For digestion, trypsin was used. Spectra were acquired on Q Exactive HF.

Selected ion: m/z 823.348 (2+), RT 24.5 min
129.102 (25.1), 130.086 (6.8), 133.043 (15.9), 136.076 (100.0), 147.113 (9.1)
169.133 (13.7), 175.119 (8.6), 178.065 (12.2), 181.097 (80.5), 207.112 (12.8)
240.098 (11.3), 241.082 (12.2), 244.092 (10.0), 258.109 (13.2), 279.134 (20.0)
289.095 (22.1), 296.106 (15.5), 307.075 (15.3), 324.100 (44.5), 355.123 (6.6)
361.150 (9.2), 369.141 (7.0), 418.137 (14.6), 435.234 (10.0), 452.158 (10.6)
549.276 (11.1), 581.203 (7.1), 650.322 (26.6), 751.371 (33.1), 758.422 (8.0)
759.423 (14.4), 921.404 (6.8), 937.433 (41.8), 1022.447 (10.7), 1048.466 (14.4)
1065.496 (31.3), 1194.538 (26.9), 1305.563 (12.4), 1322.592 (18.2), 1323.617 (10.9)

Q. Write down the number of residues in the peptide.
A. 13 residues long.

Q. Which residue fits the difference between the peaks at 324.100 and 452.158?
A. The peaks are 128.058 apart, matching glutamine (Q) with residue mass 128.059.

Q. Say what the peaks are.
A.
- y2, 279.134
- y3, 435.234
- y4, 549.276
- y5, 650.322
- y6, 751.371
- y8, 937.433
- y9, 1065.496
- y10, 1194.538
- y11, 1322.592
- b2, 324.100
- b3, 452.158
- b4, 581.203
- y9-NH3, 1048.466
- y11-NH3, 1305.563
- a2, 296.106
- internal QE-H2O, 240.098
- internal QD, 244.092
- internal QE, 258.109
- internal C(cam)Q, 289.095
- internal C(cam)QE, 418.137
- C(cam) immonium, 133.043
- Y immonium, 136.076

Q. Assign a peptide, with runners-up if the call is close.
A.
#1 YC(cam)QEQDATTNRPY, probability 0.99